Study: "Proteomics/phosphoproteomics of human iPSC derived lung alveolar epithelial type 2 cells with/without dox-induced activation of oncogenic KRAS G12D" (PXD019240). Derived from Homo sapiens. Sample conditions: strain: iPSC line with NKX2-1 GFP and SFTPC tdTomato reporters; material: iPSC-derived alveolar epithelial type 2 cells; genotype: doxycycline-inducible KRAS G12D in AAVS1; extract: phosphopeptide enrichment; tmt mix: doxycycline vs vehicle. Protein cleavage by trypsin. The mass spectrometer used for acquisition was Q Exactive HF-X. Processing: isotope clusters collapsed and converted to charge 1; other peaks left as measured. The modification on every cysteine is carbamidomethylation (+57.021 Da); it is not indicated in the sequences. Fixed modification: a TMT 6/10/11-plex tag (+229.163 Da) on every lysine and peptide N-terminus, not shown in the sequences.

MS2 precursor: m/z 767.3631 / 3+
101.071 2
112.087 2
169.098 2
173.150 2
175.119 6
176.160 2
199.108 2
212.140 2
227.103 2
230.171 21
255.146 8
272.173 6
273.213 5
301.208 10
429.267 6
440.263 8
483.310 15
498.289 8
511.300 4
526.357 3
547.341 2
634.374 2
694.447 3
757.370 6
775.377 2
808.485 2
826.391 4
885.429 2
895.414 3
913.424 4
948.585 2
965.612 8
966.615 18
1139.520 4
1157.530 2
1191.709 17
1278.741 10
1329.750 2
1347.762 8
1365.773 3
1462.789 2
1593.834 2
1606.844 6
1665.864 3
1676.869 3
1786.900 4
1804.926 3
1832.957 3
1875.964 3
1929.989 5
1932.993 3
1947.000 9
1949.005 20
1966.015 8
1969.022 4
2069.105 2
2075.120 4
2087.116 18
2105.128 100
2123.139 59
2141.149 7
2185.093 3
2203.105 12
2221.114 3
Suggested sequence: AQS[Phospho]GSDS[Phospho]SPEPKAPAPR - likely / AQS[Phospho]GSDSS[Phospho]PEPKAPAPR - unlikely / AQSGS[Phospho]DS[Phospho]SPEPKAPAPR - unlikely
Fragment ions under the best match:
101.071 2 imm(Q)
112.087 2 imm(R-NH3)
169.098 2 unknown
173.150 2 unknown
175.119 6 y1
176.160 2 unknown
199.108 2 unknown
212.140 2 unknown
227.103 2 unknown
230.171 21 tag ion
255.146 8 y2-NH3
272.173 6 y2
273.213 5 a1
301.208 10 b1
429.267 6 b2
440.263 8 y4
483.310 15 y7++
498.289 8 b3-H3PO4
511.300 4 y5
526.357 3 internal-PKA
547.341 2 unknown
634.374 2 unknown
694.447 3 internal-PKAPA
757.370 6 b6-H3PO4
775.377 2 unknown
808.485 2 unknown
826.391 4 unknown
885.429 2 unknown
895.414 3 unknown
913.424 4 unknown
948.585 2 y7-NH3
965.612 8 y7
966.615 18 unknown
1139.520 4 unknown
1157.530 2 unknown
1191.709 17 y9
1278.741 10 y10
1329.750 2 unknown
1347.762 8 y11-H3PO4
1365.773 3 unknown
1462.789 2 y12-H3PO4
1593.834 2 unknown
1606.844 6 y14-H3PO4
1665.864 3 unknown
1676.869 3 unknown
1786.900 4 unknown
1804.926 3 unknown
1832.957 3 unknown
1875.964 3 unknown
1929.989 5 unknown
1932.993 3 unknown
1947.000 9 unknown
1949.005 20 unknown
1966.015 8 unknown
1969.022 4 unknown
2069.105 2 unknown
2075.120 4 unknown
2087.116 18 unknown
2105.128 100 unknown
2123.139 59 unknown
2141.149 7 unknown
2185.093 3 unknown
2203.105 12 unknown
2221.114 3 unknown